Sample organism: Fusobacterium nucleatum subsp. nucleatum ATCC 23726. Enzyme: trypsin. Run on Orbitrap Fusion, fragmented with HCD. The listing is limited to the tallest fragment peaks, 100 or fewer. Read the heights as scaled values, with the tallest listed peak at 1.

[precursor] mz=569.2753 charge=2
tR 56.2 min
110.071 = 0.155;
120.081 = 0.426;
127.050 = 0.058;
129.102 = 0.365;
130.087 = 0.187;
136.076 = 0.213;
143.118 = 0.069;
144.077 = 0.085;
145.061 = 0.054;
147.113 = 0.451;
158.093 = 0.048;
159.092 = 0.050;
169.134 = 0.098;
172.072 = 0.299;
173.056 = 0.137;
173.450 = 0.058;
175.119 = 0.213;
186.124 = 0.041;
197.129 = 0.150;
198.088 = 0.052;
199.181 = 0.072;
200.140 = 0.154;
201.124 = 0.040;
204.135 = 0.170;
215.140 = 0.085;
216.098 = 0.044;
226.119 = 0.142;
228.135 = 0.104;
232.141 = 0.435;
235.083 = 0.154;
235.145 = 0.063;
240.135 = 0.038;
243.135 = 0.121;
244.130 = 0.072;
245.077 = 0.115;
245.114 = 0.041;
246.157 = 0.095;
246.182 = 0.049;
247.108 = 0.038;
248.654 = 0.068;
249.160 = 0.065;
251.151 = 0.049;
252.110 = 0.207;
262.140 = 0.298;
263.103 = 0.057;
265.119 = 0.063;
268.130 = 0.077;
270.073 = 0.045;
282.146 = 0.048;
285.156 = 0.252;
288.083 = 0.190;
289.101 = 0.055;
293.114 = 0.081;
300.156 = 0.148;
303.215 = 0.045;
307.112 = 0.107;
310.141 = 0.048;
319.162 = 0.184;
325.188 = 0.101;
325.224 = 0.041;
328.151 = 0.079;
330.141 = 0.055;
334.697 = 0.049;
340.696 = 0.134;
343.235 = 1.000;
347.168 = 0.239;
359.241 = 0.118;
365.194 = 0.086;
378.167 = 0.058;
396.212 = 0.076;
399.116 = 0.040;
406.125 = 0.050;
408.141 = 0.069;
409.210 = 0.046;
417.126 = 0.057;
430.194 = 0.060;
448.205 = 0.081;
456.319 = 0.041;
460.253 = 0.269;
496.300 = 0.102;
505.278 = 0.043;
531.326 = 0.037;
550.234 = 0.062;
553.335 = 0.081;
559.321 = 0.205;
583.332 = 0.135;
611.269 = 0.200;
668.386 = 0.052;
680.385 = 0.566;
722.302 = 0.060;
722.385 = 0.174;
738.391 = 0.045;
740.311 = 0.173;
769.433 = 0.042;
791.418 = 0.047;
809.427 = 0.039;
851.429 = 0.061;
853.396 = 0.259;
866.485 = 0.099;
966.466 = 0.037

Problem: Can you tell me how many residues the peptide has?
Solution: Length: 10 residues.

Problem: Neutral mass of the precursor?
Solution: Multiplying (m/z − 1.00728) by 2 gives a neutral mass of 1136.536 Da.

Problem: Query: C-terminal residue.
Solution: Lysine, K.

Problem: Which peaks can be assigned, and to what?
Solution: 147.113 -> y1; 204.135 -> y2; 319.162 -> y3; 448.205 -> y4; 611.269 -> y5; 740.311 -> y6; 853.396 -> y7; 172.072 -> b2; 285.156 -> b3; 129.102 -> y1-H2O; 130.087 -> y1-NH3; 186.124 -> y2-H2O; 430.194 -> y4-H2O; 722.302 -> y6-H2O; 268.130 -> b3-NH3; 144.077 -> a2; 408.141 -> internal-YED; 136.076 -> imm(Y)

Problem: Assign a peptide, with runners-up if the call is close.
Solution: NGIIEYEDGK
Confidence: very strong
Probably mixed in: NHIYVDVPTHIDRK (3+, m/z 569.64): 252.110 -> b2; 303.215 -> y2; 365.194 -> b3; 531.326 -> y4; 668.386 -> y5; 769.433 -> y6; 866.485 -> y7